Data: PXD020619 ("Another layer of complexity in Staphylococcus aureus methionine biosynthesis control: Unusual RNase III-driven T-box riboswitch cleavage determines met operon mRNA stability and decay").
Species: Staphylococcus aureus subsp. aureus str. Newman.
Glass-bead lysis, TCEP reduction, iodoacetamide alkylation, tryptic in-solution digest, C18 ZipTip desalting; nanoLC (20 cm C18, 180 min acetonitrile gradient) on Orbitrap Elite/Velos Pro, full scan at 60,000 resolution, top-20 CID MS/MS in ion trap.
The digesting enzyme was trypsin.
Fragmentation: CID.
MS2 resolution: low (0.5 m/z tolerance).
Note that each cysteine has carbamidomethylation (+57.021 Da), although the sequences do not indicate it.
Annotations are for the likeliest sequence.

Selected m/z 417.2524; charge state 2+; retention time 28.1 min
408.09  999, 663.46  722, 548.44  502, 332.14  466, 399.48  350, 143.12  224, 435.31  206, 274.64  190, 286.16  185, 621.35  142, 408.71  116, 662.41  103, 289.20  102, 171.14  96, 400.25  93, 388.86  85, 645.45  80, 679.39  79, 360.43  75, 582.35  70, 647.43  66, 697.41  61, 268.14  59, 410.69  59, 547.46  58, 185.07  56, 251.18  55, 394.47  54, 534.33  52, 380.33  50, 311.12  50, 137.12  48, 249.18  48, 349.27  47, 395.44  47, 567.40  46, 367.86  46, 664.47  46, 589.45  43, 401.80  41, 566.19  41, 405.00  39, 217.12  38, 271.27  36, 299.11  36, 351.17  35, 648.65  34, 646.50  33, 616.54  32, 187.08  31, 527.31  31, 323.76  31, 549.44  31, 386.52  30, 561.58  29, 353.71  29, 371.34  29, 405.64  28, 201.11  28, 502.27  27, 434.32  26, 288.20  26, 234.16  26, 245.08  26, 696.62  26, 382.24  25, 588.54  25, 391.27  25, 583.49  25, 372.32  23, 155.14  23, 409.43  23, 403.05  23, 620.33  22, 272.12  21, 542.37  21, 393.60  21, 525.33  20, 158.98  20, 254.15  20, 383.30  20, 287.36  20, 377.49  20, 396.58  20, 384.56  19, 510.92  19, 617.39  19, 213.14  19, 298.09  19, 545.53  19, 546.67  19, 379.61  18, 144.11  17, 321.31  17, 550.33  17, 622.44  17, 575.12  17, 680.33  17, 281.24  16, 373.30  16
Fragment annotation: 155.14 y1+ +K[Label:13C(6)15N(2)], 435.31 y3+ +NR[Label:13C(6)15N(4)], 548.44 y4+ +I, 274.64 y4++, 663.46 y5+ +D, 332.14 y5++, 388.86 y6++ +I, 171.14 b2+ +GI, 286.16 b3+ +D, 679.39 b6+ +INR[Label:13C(6)15N(4)], 137.12 y1-H2O+, 268.14 b3-H2O+, 662.41 b6-NH3+, 143.12 a2+, 408.09 parent-H2O++, 549.44 y4+ iso1, 664.47 y5+ iso1, 680.33 b6+ iso1
Best candidate: GIDINR[Label:13C(6)15N(4)]K[Label:13C(6)15N(2)]
Confidence in the match: 0.98
Monoisotopic mass: 832.4886 Da; Neutral mass: 832.490 Da; Order not shown by the fragments: N5-R6